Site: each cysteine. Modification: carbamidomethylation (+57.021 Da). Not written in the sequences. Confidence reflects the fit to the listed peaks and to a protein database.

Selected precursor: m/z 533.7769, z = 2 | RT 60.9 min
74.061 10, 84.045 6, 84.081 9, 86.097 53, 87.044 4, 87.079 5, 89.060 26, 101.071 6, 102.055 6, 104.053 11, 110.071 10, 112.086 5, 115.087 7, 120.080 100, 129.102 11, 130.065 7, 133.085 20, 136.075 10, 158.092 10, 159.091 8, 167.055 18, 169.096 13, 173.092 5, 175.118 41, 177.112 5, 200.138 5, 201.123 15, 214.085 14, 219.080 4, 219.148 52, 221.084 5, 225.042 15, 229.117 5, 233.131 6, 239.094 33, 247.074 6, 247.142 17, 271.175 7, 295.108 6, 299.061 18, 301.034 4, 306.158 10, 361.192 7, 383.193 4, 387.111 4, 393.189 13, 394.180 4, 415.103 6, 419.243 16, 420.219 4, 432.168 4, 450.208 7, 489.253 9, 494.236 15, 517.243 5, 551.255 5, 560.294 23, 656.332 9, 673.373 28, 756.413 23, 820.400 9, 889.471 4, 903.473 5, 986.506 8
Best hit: VFM(ox)LAQWR
Reliability: very high
Mods: oxidation on M3
Elemental formula: C50H75N13O11S
Calculated mass: 1065.5430 Da
Precursor mass error: -3.5 ppm
Intensity explained: 51%
Cleavages seen: 6 of 7
From protein: Putative Tn7-like transposition protein C (NITMOv2_0118, A0A0K2G6J0)
Location: 360-367
Taxon: Nitrospira moscoviensis
Precursor neutral mass: 1065.539 Da
Peaks accounted for: 84.045 (immonium Q-NH3), 86.097 (immonium L/I), 101.071 (immonium Q), 104.053 (immonium M), 112.086 (immonium R-NH3), 120.080 (immonium F), 158.092 (y1-NH3), 159.091 (immonium W), 175.118 (y1), 219.148 (a2), 247.142 (b2), 295.108 (int FM(ox)), 361.192 (y2), 394.180 (b3), 489.253 (y3), 560.294 (y4), 673.373 (y5), 756.413 (y6-CH4SO), 820.400 (y6), 903.473 (y7-CH4SO)

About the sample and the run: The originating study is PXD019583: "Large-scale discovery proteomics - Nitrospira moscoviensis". Species sampled: Nitrospira moscoviensis. The sample: run type: fraction series; strain: M-1; genome: NZ_CP011801.1; material: cells; medium: NOB mineral salts medium with nitrite; setting: membrane bioreactor, steady state; extract: soluble protein fraction, high pH reversed-phase fractionated; fraction: high pH fraction 8. Protein cleavage by trypsin. Data were collected on Q Exactive.